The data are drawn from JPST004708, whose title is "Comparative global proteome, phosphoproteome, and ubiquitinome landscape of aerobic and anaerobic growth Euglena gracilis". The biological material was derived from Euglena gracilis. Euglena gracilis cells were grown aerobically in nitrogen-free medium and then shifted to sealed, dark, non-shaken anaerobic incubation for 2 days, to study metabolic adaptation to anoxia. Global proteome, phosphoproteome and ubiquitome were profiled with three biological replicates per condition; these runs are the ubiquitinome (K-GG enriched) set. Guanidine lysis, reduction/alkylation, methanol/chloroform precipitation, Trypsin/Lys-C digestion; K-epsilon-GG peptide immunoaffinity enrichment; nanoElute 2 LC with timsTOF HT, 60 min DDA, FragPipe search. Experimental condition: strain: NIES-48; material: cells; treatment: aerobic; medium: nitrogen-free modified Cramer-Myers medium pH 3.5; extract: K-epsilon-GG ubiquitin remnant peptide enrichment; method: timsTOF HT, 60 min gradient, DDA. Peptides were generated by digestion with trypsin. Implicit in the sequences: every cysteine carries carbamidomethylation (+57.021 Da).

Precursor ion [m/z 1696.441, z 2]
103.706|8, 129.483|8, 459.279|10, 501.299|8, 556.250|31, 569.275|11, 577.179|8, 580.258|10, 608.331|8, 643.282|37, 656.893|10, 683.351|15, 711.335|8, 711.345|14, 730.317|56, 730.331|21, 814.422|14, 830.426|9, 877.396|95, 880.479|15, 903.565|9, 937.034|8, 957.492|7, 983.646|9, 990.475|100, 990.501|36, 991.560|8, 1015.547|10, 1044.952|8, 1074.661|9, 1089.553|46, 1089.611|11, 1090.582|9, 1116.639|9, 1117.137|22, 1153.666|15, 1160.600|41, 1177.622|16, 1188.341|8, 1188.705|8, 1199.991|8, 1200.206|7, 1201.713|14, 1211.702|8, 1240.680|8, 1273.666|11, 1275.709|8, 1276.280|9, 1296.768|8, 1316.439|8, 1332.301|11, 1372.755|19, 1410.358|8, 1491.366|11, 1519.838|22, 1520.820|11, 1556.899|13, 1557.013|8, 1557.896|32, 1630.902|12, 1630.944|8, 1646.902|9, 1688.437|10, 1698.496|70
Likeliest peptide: TVELNRTSLYWGLLLIFVLAVLFSSYIFN
Est. probability: 0.90
Elemental formula: C166H251N35O41; Calculated monoisotopic mass: 3390.8632 Da; Intensity explained: 39%; Bonds covered: 13 of 28; Protein: Photosystem II reaction center protein L (psbL, P12228); Position in protein: 10-38; Measured neutral mass: 3390.867 Da
Fragment matches: 730.331 y6; 814.422 b7; 877.396 y7; 880.479 b15(2+); 937.034 b16(2+); 990.501 y8; 1089.553 y9; 1116.639 b19(2+); 1117.137 b19(2+)+i; 1160.600 y10; 1177.622 b10; 1201.713 b21(2+); 1273.666 y11; 1372.755 y12; 1491.366 b26-H2O(2+); 1519.838 y13; 1520.820 y13+i; 1556.899 b27(2+); 1646.902 b14